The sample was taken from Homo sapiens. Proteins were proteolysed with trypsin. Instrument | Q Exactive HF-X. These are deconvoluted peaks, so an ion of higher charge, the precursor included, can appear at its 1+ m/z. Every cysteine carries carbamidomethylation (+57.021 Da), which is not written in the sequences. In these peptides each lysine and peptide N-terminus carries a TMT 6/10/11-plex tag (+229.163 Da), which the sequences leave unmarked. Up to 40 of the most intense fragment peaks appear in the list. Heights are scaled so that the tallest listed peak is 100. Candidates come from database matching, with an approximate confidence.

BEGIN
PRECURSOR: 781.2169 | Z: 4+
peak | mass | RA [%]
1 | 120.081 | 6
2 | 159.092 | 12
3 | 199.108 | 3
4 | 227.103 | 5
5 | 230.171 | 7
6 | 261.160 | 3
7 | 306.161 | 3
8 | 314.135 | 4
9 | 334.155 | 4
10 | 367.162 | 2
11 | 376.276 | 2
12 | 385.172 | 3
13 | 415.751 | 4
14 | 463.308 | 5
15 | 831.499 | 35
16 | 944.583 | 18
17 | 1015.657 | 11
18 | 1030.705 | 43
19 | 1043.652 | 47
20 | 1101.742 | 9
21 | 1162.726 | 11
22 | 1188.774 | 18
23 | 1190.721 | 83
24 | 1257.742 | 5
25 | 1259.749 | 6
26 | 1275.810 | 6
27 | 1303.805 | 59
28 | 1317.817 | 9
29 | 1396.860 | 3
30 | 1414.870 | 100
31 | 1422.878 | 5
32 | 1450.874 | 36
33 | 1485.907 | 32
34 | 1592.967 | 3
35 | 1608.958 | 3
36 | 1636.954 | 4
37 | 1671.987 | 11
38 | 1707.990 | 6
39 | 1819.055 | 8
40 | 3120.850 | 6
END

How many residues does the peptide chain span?
Length: 19 residues.

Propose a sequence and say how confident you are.
KEDLVFIFWAPESAPLKSK
Conf.: secure

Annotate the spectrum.
imm F	120.081
imm W	159.092
internal PE-CO	199.108
internal PE	227.103
cleaved tag	230.171
internal FI	261.160
internal FW-CO	306.161
internal PES	314.135
internal FW	334.155
y1	376.276
internal APES	385.172
y2	463.308
b3	831.499
b4	944.583
a5	1015.657
y5	1030.705
b5	1043.652
y6	1101.742
a6	1162.726
y7	1188.774
b6	1190.721
a7	1275.810
b7	1303.805
y8	1317.817
y9-H2O	1396.860
y9	1414.870
a8	1422.878
b8	1450.874
y10	1485.907
a9	1608.958
b9	1636.954
y11	1671.987
b10	1707.990
y12	1819.055

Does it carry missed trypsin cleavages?
2, after K1 and K17.